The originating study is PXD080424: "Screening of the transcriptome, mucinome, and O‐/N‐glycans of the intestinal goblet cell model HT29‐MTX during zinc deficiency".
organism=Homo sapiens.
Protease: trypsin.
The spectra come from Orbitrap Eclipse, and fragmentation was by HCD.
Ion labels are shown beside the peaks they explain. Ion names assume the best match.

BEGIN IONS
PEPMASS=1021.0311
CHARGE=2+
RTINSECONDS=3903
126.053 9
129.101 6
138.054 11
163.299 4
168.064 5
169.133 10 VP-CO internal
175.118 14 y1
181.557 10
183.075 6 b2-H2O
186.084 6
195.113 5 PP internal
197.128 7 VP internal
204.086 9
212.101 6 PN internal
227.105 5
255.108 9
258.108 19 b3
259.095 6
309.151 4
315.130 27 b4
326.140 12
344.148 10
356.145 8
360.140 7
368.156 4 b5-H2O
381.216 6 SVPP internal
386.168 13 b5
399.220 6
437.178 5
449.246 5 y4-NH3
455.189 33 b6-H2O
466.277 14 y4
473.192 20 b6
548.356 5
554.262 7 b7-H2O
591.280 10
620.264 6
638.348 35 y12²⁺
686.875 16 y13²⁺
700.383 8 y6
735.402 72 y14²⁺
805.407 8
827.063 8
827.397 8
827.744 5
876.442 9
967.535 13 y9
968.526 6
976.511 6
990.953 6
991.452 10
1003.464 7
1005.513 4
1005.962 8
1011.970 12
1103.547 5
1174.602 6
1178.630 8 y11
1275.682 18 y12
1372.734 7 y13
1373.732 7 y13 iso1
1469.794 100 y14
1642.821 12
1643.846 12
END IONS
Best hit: (+42.01)-SAGGASVPPPPNPAVSFPPPR
Conf.: 0.99
Calculated monoisotopic mass: 2040.0429 Da
Precursor error: +2.3 ppm
From protein: Protein MAL2 (MAL2, Q969L2)
Residues: 2-22
Taxon: Homo sapiens